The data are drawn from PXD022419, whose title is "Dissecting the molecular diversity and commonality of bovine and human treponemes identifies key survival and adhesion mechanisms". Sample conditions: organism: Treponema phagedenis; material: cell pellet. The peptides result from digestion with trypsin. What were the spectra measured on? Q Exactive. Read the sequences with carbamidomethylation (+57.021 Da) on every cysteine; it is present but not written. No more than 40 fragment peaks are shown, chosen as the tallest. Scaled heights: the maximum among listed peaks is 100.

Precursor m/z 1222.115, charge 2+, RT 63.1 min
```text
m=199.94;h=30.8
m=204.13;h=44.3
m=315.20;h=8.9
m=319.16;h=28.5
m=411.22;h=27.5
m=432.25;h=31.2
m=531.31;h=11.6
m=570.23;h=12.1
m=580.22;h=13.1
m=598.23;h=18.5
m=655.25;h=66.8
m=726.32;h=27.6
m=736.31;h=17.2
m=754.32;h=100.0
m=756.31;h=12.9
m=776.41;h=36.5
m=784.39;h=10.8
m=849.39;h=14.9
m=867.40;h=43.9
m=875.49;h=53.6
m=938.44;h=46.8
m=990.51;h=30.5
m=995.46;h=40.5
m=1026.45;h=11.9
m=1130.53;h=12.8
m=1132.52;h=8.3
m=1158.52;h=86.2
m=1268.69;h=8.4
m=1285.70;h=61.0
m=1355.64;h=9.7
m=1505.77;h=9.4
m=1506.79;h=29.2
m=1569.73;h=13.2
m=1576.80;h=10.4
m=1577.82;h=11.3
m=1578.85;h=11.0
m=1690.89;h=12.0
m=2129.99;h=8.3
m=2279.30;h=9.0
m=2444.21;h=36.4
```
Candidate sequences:
  EAMEHGVLAGYPVVDVGSTVLDGK (0.99)
Elemental formula: C107H171N27O36S; Matched intensity: 77%; Bond coverage: 14 of 23; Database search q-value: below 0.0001; Source protein: Elongation factor G (fusA, A0A0B7GUM4); Precursor neutral mass: 2442.215 Da
Peaks accounted for: [(204.13, "y2"), (319.16, "y3"), (411.22, "int. PVVD"), (432.25, "y4"), (531.31, "y5"), (570.23, "a5"), (580.22, "b5-H2O"), (598.23, "b5"), (655.25, "b6"), (726.32, "a7"), (736.31, "b7-H2O"), (754.32, "b7"), (776.41, "y8"), (849.39, "b8-H2O"), (867.40, "b8"), (875.49, "y9"), (938.44, "b9"), (990.51, "y10"), (995.46, "b10"), (1130.53, "a11"), (1158.52, "b11"), (1285.70, "y13")]